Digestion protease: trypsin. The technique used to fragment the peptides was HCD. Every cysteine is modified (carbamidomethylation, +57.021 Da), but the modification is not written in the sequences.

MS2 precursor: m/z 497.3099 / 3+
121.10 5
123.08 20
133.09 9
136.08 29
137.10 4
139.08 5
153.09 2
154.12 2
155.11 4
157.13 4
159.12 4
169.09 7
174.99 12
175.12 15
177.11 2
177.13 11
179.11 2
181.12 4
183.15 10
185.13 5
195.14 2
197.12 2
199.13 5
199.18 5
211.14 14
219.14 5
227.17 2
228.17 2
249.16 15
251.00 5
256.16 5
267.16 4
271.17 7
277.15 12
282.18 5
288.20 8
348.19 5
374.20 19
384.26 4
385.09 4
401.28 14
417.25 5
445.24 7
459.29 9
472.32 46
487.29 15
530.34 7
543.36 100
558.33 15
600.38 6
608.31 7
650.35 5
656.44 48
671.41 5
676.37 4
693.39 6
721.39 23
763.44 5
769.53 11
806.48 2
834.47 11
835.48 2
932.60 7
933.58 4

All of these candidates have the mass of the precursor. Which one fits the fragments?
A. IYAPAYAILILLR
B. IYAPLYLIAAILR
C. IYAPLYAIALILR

B
Matched b and y fragment ions: 6 for A, 13 for B and 10 for C.

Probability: 0.99
Matched peaks: 136.08 (immonium Y), 157.13 (int(IA-CO)), 175.12 (y1), 183.15 (int(PL-CO)), 185.13 (int(IA)), 199.18 (int(LI-CO)), 211.14 (int(PL)), 227.17 (int(LI)), 249.16 (a2), 256.16 (int(IAA)), 271.17 (y2-NH3), 277.15 (b2), 282.18 (int(APL)), 288.20 (y2), 348.19 (b3), 374.20 (int(PLY)), 384.26 (y3-NH3), 401.28 (y3), 417.25 (a4), 445.24 (b4), 472.32 (y4), 487.29 (int(PLYL)), 530.34 (a5), 543.36 (y5), 558.33 (b5), 600.38 (int(PLYLI)), 656.44 (y6), 671.41 (int(PLYLIA)), 693.39 (a6), 721.39 (b6), 769.53 (y7), 806.48 (a7), 834.47 (b7)